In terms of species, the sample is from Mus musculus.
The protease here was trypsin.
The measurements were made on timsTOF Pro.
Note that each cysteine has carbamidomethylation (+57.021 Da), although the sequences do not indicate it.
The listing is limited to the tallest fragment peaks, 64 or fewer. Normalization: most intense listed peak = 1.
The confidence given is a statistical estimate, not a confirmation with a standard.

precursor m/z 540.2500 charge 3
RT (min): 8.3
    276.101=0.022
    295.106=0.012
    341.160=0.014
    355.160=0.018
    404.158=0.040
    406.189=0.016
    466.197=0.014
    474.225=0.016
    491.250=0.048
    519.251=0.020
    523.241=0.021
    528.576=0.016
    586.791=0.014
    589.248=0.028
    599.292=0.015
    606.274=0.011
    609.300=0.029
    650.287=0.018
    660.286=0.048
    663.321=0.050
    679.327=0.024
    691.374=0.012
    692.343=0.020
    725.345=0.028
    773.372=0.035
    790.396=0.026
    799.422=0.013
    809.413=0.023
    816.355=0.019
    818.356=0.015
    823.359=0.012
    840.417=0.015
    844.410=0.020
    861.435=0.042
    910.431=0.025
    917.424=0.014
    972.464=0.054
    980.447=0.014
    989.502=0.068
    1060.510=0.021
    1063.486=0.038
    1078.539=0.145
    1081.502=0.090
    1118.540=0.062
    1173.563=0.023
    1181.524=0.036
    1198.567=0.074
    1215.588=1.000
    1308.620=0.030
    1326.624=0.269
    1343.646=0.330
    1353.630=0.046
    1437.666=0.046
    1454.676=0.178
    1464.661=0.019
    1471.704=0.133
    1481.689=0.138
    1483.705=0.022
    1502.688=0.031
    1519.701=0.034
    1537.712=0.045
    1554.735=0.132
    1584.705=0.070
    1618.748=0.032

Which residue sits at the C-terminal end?
Residue: arginine (R).

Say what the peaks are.
491.250 [y3], 606.274 [y4], 790.396 [y6], 861.435 [y7], 989.502 [y8], 1118.540 [y9], 1215.588 [y10], 1343.646 [y11], 1471.704 [y12], 276.101 [b2], 404.158 [b3], 474.225 [y3-NH3], 589.248 [y4-NH3], 660.286 [y5-NH3], 773.372 [y6-NH3], 844.410 [y7-NH3], 972.464 [y8-NH3], 1198.567 [y10-NH3], 599.292 [y10-H2O++], 1326.624 [y11-NH3], 663.321 [y11-H2O++], 1454.676 [y12-NH3], 1618.748 [parent], 355.160 [int(QPE)]

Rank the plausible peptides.
M[+15.9949]QQPEQALADCRR
Estimated confidence: 99%
Close rivals: none